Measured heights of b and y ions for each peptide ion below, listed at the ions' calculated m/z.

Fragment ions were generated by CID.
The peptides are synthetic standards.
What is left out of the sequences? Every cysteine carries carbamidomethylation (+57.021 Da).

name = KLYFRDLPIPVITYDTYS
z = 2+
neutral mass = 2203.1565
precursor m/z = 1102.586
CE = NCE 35
m/z|Abundance|ion
370.161|1|y3
405.250|1|b3
485.188|1|y4
552.318|1|b4
573.837|1|b9++
622.364|1|b10++
648.251|2|y5
671.898|4|b11++
708.419|3|b5
728.440|5|b12++
749.299|5|y6
778.964|4|b13++
823.446|18|b6
860.495|5|b14++
862.383|5|y7
900.464|2|y15++
918.009|38|b15++
936.530|25|b7
961.451|2|y8
968.533|12|b16++
981.996|2|y16++
1033.583|3|b8
1038.538|3|y17++
1050.064|40|b17++
1058.504|41|y9
1146.667|100|b9
1171.588|1|y10
1243.720|2|b10
1268.641|7|y11
1342.788|23|b11
1381.725|9|y12
1455.872|34|b12
1496.752|1|y13
1556.920|6|b13
1652.853|1|y14
1719.983|2|b14
1799.921|2|y15
1835.010|1|b15
1936.058|1|b16
1962.985|1|y16
//

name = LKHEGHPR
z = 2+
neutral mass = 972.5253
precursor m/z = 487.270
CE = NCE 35
m/z|Abundance|ion
175.119|4|y1
242.186|17|b2
272.172|11|y2
283.158|1|b5++
298.151|1|y5++
366.680|100|y6++
379.245|3|b3
400.214|1|b7++
409.231|4|y3
430.728|11|y7++
466.252|20|y4
508.288|5|b4
565.309|2|b5
595.295|21|y5
702.368|9|b6
732.354|58|y6
799.421|4|b7
860.449|1|y7
//

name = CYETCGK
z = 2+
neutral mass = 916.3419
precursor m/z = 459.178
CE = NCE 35
m/z|Abundance|ion
147.113|9|y1
204.134|18|y2
233.110|10|y4++
297.631|4|y5++
324.101|29|b2
364.165|13|y3
379.163|5|y6++
465.213|28|y4
554.192|13|b4
594.255|100|y5
714.222|26|b5
757.319|9|y6
771.244|5|b6
//

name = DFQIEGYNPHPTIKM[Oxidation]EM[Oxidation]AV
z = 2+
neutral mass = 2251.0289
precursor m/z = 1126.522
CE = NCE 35
m/z|Abundance|ion
336.159|1|y3
391.161|15|b3
465.201|2|y4
504.245|9|b4
526.262|2|y9++
601.267|2|b10++
612.237|9|y5
633.288|14|b5
643.318|2|y11++
690.309|11|b6
700.318|1|b12++
700.339|1|y12++
740.332|28|y6
781.871|1|y13++
810.381|18|y14++
853.373|36|b7
853.416|36|y7
874.903|8|y15++
894.425|4|b15++
931.445|21|y16++
954.463|15|y8
958.946|19|b16++
967.416|19|b8
995.474|10|y17++
1032.464|19|b17++
1051.516|100|y9
1064.468|5|b9
1067.982|41|b18++
1069.008|54|y18++
1188.575|17|y10
1201.527|91|b10
1285.628|79|y11
1298.580|4|b11
1399.628|39|b12
1399.671|39|y12
1512.712|39|b13
1562.734|9|y13
1619.756|36|y14
1640.807|17|b14
1748.798|15|y15
1787.842|2|b15
1861.882|3|y16
1916.885|4|b16
//

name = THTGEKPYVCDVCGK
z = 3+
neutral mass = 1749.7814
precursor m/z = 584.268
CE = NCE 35
m/z|Abundance|ion
199.095|1|b4++
204.134|2|y2
232.120|1|y4++
239.114|20|b2
289.634|1|y5++
340.162|3|b3
364.165|2|y3
369.649|2|y6++
376.190|1|b7++
397.183|1|b4
419.183|1|y7++
457.722|1|b8++
463.233|9|y4
507.256|2|b9++
526.226|3|b5
549.241|8|y9++
578.260|100|y5
587.271|1|b10++
613.289|5|y10++
644.785|4|b11++
654.321|2|b6
677.810|1|y11++
694.319|1|b12++
706.321|41|y12++
738.291|9|y6
751.373|1|b7
756.845|57|y13++
774.334|3|b13++
802.845|5|b14++
825.374|1|y14++
837.359|5|y7
914.437|1|b8
1000.423|1|y8
1013.505|1|b9
1097.475|6|y9
1225.570|1|y10
1288.563|1|b11
1387.631|1|b12
//

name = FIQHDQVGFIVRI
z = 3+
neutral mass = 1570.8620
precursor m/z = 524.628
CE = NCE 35
m/z|Abundance|ion
194.139|1|y3++
250.681|5|y4++
261.160|9|b2
288.203|8|y2
321.156|2|b5++
324.216|10|y5++
352.726|16|y6++
385.185|17|b6++
387.271|59|y3
389.218|6|b3
402.261|11|y7++
434.719|52|b7++
463.230|33|b8++
466.290|13|y8++
500.355|69|y4
523.803|1|y9++
536.764|15|b9++
592.333|4|y10++
593.306|41|b10++
641.304|5|b5
647.424|72|y5
656.362|81|y11++
704.445|100|y6
712.904|8|y12++
720.891|14|b12++
769.363|18|b6
803.514|7|y7
868.431|18|b7
925.453|12|b8
931.572|1|y8
1046.599|1|y9
1072.521|7|b9
1185.605|1|b10
//

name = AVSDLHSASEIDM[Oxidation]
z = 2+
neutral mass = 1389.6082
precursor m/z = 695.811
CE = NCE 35
m/z|Abundance|ion
258.145|1|b3
281.080|43|y2
312.161|1|b6++
373.172|1|b4
391.196|1|b8++
394.164|22|y3
453.187|1|y8++
486.256|2|b5
499.233|2|b10++
523.207|6|y4
555.775|3|b11++
567.243|1|y10++
610.239|28|y5
610.759|28|y11++
613.288|11|b12++
623.315|7|b6
660.293|2|y12++
681.276|2|y6
710.347|3|b7
768.308|5|y7
781.384|20|b8
868.416|15|b9
905.367|5|y8
997.458|47|b10
1018.451|3|y9
1110.543|100|b11
1133.478|3|y10
1220.510|10|y11
1225.570|31|b12
//

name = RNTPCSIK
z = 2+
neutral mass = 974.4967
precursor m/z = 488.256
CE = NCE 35
m/z|Abundance|ion
147.113|18|y1
235.130|3|b4++
254.133|1|y4++
260.197|14|y2
271.151|6|b2
315.145|11|b5++
347.229|22|y3
353.184|4|y6++
358.661|11|b6++
372.199|23|b3
410.205|19|y7++
415.203|5|b7++
507.260|8|y4
604.312|23|y5
629.282|26|b5
705.360|6|y6
716.314|56|b6
819.403|12|y7
829.398|100|b7
//